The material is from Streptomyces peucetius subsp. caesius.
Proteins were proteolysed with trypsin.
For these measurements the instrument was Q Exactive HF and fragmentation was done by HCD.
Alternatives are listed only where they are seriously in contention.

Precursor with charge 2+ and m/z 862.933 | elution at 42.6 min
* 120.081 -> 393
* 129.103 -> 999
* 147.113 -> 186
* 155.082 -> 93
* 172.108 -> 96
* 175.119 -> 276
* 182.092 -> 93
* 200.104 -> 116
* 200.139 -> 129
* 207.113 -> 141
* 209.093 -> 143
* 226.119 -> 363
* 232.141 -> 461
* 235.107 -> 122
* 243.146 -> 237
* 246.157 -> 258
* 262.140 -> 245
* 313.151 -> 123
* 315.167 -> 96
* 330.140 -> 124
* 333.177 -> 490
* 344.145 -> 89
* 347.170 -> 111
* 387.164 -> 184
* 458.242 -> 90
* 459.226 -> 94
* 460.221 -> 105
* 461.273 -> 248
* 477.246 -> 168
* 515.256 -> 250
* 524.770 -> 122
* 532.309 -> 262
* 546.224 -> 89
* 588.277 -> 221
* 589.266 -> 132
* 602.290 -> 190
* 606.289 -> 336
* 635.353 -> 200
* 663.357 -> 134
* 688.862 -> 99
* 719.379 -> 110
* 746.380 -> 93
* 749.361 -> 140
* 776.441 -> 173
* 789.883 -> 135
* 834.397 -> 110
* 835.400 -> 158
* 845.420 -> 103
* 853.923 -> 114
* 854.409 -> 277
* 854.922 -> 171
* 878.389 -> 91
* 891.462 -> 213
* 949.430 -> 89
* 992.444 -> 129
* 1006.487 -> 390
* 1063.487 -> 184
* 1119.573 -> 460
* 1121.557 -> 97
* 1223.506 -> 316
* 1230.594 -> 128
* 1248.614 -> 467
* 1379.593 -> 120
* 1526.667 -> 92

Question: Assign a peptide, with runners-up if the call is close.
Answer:
1. FSNKEIDDLMAKADK (99%)

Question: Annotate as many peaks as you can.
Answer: y1 = 147.113, y2 = 262.140, y3 = 333.177, y4 = 461.273, y5 = 532.309, y6 = 663.357, y7 = 776.441, y8 = 891.462, y9 = 1006.487, y10 = 1119.573, y11 = 1248.614, y12 2+ = 688.862, b2 = 235.107, b4 = 477.246, b5 = 606.289, b6 = 719.379, b7 = 834.397, b8 = 949.430, b14 2+ = 789.883, y1-H2O = 129.103, y3-H2O = 315.167, y11-H2O = 1230.594, b4-NH3 = 460.221, b5-H2O = 588.277, b5-NH3 = 589.266, a2 = 207.113, precursor-H2O 2+ = 853.923, precursor-NH3 2+ = 854.409, internal AK = 200.139, internal NK = 243.146, internal IDD = 344.145, F immonium = 120.081

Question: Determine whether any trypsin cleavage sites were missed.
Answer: 2 missed, following K4 and K12.